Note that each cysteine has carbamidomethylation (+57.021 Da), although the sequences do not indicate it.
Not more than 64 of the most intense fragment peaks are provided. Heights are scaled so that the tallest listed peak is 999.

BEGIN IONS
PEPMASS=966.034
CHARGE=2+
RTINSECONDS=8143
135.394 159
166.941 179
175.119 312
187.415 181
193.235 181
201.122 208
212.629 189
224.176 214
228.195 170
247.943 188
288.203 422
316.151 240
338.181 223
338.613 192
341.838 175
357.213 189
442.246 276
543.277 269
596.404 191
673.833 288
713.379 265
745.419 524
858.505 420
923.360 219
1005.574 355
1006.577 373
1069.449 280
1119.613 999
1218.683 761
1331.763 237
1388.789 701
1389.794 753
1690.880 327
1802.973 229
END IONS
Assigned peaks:
175.119 y1
288.203 y2
745.419 y6
858.505 y7
1005.574 y8
1119.613 y9
1218.683 y10
1331.763 y11
1388.789 y12
1802.973 y16
357.213 b3
543.277 b5
713.379 b7
224.176 b2-H2O
1006.577 y8 isotope
1389.794 y12 isotope
Assignment: KLDADGLVNFITINEIR
Conf.: 0.99
Formula: C86H143N23O27; Theoretical neutral mass: 1930.0524 Da; Explained intensity: 64%; Cleavages seen: 11 of 16; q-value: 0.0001; Protein match: Endoplasmic reticulum resident protein 27 (erp27, A0A671YHN1); Protein positions: 109-125; Taxon: Sparus aurata; Neutral mass: 1930.053 Da; Residues whose order the peaks leave open: L2-D3, A4-D5, T12-E15

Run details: The sample originates from Sparus aurata. Sample conditions: material: liver; trial: overcrowding; time: 54 days. Digestion: trypsin. Instrument of acquisition: Q Exactive.